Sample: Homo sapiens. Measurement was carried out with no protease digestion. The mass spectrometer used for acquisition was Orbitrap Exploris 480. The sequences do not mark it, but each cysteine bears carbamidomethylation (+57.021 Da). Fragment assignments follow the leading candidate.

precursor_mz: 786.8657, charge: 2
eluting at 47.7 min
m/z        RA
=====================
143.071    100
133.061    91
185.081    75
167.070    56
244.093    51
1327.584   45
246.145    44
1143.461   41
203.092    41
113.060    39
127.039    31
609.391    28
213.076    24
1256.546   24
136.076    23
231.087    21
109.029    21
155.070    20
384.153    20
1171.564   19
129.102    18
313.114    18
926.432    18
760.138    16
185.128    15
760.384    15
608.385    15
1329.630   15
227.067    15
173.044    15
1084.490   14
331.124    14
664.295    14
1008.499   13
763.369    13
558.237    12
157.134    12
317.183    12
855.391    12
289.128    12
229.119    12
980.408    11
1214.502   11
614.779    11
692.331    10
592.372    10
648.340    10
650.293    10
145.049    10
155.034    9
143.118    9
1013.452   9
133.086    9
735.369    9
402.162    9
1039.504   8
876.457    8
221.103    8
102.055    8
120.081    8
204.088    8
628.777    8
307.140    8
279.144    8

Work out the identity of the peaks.
* 133.061 = y1
* 244.093 = b2
* 1327.584 = b12
* 246.145 = y2
* 1143.461 = b10
* 1256.546 = b11
* 136.076 = imm. Y
* 384.153 = b4-H2O
* 1171.564 = y10
* 313.114 = b3-H2O
* 1329.630 = y12
* 227.067 = b2-NH3
* 331.124 = b3
* 664.295 = b12++
* 1008.499 = y9
* 317.183 = y3
* 229.119 = y2-NH3
* 402.162 = b4
* 628.777 = b11++

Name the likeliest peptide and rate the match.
{"DQSAYDGKDYIALN": 0.99}

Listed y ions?
y1, y2, y3, y9, y10 and y12.

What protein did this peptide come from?
HLA class I histocompatibility antigen, C alpha chain (HLA-C, P10321), residues 138 to 151.

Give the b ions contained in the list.
b2, b3, b4, b10, b11 and b12.